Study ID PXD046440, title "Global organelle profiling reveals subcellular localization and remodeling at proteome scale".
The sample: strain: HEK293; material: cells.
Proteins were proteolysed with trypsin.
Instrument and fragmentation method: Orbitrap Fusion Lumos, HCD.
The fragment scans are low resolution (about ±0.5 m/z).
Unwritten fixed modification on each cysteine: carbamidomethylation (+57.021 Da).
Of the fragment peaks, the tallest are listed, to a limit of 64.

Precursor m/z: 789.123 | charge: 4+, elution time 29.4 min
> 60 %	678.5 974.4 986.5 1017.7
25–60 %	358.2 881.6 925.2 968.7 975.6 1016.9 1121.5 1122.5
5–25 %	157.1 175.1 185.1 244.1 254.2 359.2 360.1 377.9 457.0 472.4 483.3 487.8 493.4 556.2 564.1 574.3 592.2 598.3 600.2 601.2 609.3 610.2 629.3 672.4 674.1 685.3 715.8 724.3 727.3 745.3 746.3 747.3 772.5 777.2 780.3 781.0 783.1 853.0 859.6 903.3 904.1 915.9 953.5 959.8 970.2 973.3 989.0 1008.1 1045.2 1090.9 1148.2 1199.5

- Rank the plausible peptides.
  RNVLDSSSDFPSSGEGATFTQSHHHLPSR (0.99)

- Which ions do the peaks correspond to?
  974.4 b(9), 678.5 y(19)³⁺, 968.7 y(18)²⁺, 1121.5 b(10), 1016.9 y(19)²⁺, 925.2 y(17)²⁺, 975.6 b(9) 13C, 881.6 y(16)²⁺, 1122.5 b(10) 13C, 746.3 y(6), 598.3 b(5), 727.3 y(20)³⁺, 1008.1 y(19)-H2O²⁺, 853.0 y(15)²⁺ or y(24)³⁺, 724.3 y(12)²⁺, 609.3 y(5), 472.4 y(4), 483.3 b(4), 1090.9 y(20)²⁺, 674.1 y(11)²⁺, 685.3 b(6), 747.3 y(6) 13C, 1199.5 y(10), 487.8 b(9)²⁺, 915.9 y(17)-H2O²⁺, 244.1 y(2)-H2O, 157.1 y(1)-H2O, 781.0 b(15)-H2O²⁺, 1148.2 y(21)²⁺, 254.2 b(2)-NH3, 953.5 y(8)-NH3, 600.2 y(10)²⁺, 175.1 y(1)

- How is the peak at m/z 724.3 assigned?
  The ion y(12)²⁺ accounts for m/z 724.3: the last 12 residues (TFTQSHHHLPSR), charge 2+.